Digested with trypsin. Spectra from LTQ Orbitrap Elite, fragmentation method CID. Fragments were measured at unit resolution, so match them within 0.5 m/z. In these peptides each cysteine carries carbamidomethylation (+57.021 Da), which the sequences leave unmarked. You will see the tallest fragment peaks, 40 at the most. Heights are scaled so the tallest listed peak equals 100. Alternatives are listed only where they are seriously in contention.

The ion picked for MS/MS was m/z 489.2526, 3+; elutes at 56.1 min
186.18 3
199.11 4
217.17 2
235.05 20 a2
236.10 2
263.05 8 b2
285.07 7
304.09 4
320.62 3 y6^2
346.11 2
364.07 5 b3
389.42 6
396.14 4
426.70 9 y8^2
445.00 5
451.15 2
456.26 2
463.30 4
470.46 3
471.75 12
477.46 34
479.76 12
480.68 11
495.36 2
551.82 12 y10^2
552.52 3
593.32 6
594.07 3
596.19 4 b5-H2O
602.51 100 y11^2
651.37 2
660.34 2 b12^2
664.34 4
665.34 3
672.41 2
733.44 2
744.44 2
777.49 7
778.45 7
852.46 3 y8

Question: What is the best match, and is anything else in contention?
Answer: DFTIHPDSGIVHK 99%

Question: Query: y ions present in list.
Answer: y6, y8, y10 and y11.